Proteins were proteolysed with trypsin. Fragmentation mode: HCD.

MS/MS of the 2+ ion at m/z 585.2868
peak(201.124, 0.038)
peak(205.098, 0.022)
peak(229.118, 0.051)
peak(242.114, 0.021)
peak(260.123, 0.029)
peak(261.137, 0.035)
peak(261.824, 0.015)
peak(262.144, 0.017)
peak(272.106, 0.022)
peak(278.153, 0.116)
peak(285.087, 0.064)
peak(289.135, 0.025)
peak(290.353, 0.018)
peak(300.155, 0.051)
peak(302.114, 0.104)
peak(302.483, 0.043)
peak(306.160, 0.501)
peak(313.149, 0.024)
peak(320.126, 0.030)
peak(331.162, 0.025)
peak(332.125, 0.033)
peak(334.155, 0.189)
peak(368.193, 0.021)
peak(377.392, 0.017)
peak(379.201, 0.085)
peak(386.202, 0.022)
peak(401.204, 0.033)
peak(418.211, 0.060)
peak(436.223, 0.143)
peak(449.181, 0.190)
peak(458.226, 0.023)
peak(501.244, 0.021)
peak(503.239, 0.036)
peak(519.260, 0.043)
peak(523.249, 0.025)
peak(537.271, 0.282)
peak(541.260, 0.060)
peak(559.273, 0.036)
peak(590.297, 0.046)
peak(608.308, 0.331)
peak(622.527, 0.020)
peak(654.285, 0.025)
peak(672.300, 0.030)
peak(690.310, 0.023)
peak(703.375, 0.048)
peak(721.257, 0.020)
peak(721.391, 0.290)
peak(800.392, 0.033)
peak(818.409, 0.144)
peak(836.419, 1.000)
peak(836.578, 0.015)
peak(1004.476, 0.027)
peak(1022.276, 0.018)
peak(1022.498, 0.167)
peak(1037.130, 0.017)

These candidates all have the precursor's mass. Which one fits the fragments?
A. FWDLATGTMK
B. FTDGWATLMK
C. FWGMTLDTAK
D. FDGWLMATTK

(A)

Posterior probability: 0.99
Fragment matches: y8 836.42, a2 306.16, y6 608.31, y7 721.39, y5 537.27, b3 449.18, b2 334.16, y9 1022.50, y8-H2O 818.41, y4 436.22, y2 278.15, internal WD 302.11, y3 379.20, y4-H2O 418.21, internal DL 229.12, internal DLA 300.16, y7-H2O 703.38, y6-H2O 590.30, y5-H2O 519.26, internal DL-CO 201.12, y9-NH3 2+ 503.24, internal DLAT 401.20, internal TGT 260.12, internal ATGT 331.16, internal TGT-H2O 242.11